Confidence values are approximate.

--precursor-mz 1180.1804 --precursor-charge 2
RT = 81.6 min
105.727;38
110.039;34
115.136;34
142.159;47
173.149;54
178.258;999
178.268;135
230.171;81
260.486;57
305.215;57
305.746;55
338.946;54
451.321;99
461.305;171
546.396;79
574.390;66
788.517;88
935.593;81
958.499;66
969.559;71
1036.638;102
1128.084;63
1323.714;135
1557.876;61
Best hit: IK(tmtpro)IEFTPEQIEEFK(tmtpro) (0.90)
Modified residues: a TMTpro tag on K2 and a TMTpro tag on K14; Molecular formula: C98[13C]14H177N19[15N]4O31; Calculated mass: 2358.3332 Da; Explained intensity: 26%; Backbone bonds with an ion: 6 of 13; Protein match: Myosin light chain 3 (Myl3, P09542); Protein's organism: Mus musculus; Observed mass: 2358.346 Da
Marked peaks: whole tag = 305.215, y1 = 451.321, b2 = 546.396, b4 = 788.517, b5 = 935.593, y5 = 969.559, b6 = 1036.638, y8 = 1323.714

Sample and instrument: The biological source of the sample is Mus musculus. Sample conditions: material: heart. Proteins were cut into peptides with trypsin. Data were collected with HCD fragmentation on Orbitrap Fusion Lumos.